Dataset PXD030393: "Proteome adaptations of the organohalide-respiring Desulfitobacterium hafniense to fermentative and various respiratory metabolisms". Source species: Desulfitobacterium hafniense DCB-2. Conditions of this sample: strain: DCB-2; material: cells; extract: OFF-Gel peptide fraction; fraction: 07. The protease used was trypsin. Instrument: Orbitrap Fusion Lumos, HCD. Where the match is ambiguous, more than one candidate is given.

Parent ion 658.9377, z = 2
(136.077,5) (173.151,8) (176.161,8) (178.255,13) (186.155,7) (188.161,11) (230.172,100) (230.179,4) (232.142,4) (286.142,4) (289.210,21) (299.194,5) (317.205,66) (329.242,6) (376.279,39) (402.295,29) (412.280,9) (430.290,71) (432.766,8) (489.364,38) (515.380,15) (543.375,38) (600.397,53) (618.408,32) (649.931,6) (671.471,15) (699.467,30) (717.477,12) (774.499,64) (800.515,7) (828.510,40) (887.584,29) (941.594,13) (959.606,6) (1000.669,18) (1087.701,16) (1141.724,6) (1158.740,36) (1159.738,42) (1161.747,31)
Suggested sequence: [TMT6plex]-SLIGVELK[TMT6plex] 0.99
Calculated monoisotopic mass: 1315.8481 Da
Mass error: +9.7 ppm
Backbone bonds with an ion: 7 of 7
Protein: Uncharacterized protein (Dhaf_3800, B8FRQ6)
Location: 169-176
Residues whose order the peaks leave open: none
Peaks accounted for: whole tag (230.172) | internal GVE (286.142) | a1 (289.210) | b1 (317.205) | y1 (376.279) | a2 (402.295) | b2-H2O (412.280) | b2 (430.290) | y2 (489.364) | a3 (515.380) | b3 (543.375) | b4 (600.397) | y3 (618.408) | precursor-H2O²⁺ (649.931) | a5 (671.471) | b5 (699.467) | y4 (717.477) | y5 (774.499) | a6 (800.515) | b6 (828.510) | y6 (887.584) | b7 (941.594) | y7 (1000.669)